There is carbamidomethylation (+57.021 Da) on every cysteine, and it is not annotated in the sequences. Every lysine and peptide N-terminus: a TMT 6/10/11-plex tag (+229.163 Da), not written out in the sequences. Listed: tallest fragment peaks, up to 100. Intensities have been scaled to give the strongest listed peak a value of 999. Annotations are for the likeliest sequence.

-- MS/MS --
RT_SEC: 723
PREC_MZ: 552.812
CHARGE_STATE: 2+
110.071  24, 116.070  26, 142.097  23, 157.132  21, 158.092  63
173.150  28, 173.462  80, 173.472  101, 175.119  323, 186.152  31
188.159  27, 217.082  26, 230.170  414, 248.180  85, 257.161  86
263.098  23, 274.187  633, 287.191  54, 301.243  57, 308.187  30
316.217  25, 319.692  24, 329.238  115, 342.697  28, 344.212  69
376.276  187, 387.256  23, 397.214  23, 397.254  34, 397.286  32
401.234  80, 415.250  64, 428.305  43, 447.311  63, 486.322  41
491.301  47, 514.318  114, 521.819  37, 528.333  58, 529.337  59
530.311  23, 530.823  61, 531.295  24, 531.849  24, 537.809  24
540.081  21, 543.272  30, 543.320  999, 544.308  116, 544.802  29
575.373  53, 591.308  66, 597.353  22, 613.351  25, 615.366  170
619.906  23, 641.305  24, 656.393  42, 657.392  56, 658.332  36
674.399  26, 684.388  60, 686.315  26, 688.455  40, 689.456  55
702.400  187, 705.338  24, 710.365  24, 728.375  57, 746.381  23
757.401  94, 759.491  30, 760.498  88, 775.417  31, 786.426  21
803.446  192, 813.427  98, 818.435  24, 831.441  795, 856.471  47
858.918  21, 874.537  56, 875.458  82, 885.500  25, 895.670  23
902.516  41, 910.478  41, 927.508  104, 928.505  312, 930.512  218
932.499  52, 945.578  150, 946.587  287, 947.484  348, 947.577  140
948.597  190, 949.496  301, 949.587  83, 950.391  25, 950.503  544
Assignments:
831.441 b6
274.187 y2
230.170 intact tag
175.119 y1
930.512 b7
803.446 a6
702.400 b5
615.366 b4
514.318 b3
813.427 b6-H2O
257.161 y2-NH3
401.234 b2
591.308 y5
158.092 y1-NH3
684.388 b5-H2O
287.191 b1
486.322 a3
902.516 a7
674.399 a5
818.435 y7
597.353 b4-H2O
Matches:
#1 GNLTSQ(+0.98)VR 99%
Calculated mass: 1103.6138 Da
Explained intensity: 36%
Cleavages seen: 7 of 7
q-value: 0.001
Species: Chaetomium thermophilum

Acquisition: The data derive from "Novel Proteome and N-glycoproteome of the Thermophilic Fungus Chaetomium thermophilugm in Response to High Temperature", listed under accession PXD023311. Taxonomy: Thermochaetoides thermophila. Experimental condition: strain: CGMCC 3.17990; material: mycelium; medium: CCM medium; time: 3 days growth; temperature: 30, 50 and 55 °C mixed in one TMT set; fraction: 15. Protease for the digest: trypsin. Fragmentation: HCD; instrument: Q Exactive Plus.